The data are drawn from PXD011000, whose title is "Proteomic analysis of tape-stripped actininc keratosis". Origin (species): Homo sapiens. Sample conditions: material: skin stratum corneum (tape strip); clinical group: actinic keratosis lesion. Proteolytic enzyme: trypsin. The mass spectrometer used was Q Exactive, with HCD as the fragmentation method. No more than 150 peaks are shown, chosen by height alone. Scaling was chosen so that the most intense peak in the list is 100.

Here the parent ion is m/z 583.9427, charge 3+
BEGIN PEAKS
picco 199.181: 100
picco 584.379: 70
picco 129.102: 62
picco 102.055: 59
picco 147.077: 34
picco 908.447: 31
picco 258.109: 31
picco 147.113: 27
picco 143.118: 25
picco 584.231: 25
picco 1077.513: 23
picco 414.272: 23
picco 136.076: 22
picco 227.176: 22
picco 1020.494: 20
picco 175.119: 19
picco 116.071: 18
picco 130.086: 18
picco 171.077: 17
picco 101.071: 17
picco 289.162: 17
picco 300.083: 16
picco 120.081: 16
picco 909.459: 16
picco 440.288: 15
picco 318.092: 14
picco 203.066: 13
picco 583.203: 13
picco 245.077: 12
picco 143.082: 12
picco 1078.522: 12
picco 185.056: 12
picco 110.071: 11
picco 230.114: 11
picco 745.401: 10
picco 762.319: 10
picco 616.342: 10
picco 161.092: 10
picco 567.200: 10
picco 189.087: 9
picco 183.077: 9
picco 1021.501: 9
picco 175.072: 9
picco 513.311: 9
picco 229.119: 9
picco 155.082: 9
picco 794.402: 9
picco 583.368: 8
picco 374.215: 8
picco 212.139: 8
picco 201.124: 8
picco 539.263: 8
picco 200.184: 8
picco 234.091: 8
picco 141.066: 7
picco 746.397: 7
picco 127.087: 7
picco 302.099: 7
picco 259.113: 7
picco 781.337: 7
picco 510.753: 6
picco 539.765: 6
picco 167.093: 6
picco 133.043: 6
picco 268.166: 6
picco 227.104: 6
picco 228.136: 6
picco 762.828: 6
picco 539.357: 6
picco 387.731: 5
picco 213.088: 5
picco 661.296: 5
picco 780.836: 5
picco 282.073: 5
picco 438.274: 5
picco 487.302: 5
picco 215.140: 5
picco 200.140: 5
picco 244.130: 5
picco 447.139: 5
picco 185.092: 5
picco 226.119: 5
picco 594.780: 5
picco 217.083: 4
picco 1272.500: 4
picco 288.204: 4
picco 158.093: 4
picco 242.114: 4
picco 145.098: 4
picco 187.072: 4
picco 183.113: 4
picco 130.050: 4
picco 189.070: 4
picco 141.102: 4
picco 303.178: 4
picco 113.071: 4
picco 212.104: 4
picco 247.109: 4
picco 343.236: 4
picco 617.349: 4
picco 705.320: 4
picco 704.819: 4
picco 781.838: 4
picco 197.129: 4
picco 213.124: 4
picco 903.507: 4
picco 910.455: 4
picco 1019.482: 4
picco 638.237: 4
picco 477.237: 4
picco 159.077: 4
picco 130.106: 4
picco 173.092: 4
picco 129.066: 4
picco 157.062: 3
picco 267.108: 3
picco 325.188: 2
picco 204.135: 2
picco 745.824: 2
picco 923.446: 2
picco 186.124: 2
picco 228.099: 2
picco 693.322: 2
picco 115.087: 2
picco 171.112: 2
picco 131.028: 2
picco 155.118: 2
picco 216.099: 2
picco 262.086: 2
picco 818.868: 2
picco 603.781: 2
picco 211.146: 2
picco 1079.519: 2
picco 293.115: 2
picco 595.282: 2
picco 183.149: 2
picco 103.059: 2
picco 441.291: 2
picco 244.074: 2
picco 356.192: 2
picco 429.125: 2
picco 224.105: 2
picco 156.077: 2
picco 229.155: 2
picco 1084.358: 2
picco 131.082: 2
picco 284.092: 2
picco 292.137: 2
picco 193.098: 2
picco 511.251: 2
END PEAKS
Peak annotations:
m/z 147.113: y1
m/z 343.236: y3
m/z 440.288: y4
m/z 794.402: y6
m/z 923.446: y7
m/z 1020.494: y8
m/z 510.753: y8²⁺
m/z 1077.513: y9
m/z 539.263: y9²⁺
m/z 603.781: y10²⁺
m/z 661.296: y11²⁺
m/z 704.819: y12²⁺
m/z 762.319: y13²⁺
m/z 818.868: y14²⁺
m/z 227.176: b2
m/z 129.102: y1-H2O
m/z 130.086: y1-NH3
m/z 229.155: y2-NH3
m/z 594.780: y10-H2O²⁺
m/z 199.181: a2
m/z 300.083: internal DSD-H2O
m/z 302.099: internal DEG
m/z 318.092: internal DSD
m/z 447.139: internal DSDE
m/z 102.055: imm E
m/z 110.071: imm H
m/z 133.043: imm C(cam)
m/z 103.059: imm E iso1
m/z 130.106: y1-H2O iso1
m/z 200.184: a2 iso1
m/z 441.291: y4 iso1
m/z 511.251: y8²⁺ iso1
m/z 539.765: y9²⁺ iso1
m/z 595.282: y10-H2O²⁺ iso1
m/z 705.320: y12²⁺ iso1
m/z 1021.501: y8 iso1
m/z 1078.522: y9 iso1
m/z 1079.519: y9 iso2
Proposed peptide: IIDSDEGPEC(cam)H(cam)PPVK
Confidence: 90%
Chemical formula: C74H116N20O27S; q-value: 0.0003; Observed mass: 1748.806 Da